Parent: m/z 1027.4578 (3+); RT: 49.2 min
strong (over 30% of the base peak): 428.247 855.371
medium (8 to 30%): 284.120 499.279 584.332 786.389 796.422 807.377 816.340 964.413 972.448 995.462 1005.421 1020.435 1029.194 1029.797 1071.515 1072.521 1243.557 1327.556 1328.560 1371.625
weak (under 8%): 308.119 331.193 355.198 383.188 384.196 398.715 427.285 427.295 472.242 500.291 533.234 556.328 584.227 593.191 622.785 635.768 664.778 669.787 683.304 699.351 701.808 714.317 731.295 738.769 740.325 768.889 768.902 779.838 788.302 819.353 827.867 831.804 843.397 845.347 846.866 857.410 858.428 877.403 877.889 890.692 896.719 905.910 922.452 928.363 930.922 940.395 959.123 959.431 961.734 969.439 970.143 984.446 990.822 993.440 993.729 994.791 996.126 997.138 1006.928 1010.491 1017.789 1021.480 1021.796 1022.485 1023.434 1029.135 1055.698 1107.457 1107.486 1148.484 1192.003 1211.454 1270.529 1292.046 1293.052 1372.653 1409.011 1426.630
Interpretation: LIDLEDSADVGDQPGEVGYSGS[Phospho]PAEAPPSK
How sure: very strong, 98%
Competing matches: none found
Mods: phosphorylation on S22 | Precursor mass error: -1.0 ppm | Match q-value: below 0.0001 | Protein match: RalBP1-associated Eps domain-containing protein 1 (REPS1, Q96D71) | Position in protein: 371-400 | Neutral mass: 3079.352 Da | Order taken from the database: L1-E5, G11-D12, P14-E16, G21-S22, P23-E25, P28-K30
Peak labels: internal-PGE (284.120), y3 (331.193), internal-PGEV (383.188), y8++ (398.715), y4 (428.247), y5 (499.279), a5 (556.328), b5 (584.332), y12++ (635.768), b6 (699.351), b7 (786.389), y8 (796.422), y17-NH3++ (846.866), y17++ (855.371), b8 (857.410), y10-H3PO4 (922.452), b9 (972.448), precursor-H3PO4+++ (994.791), y20++ (1005.421), y10 (1020.435), precursor-NH3+++ (1021.796), b10 (1071.515), b10 M+1 (1072.521), y11 (1107.486), b12 (1243.557), y12 (1270.529), y13 (1327.556), y13 M+1 (1328.560), b13 (1371.625), y14 (1426.630)

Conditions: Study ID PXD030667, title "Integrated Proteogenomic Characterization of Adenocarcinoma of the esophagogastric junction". Sampled organism(s): Homo sapiens. Peptides were produced with trypsin as the protease. Spectra were acquired on autoflex.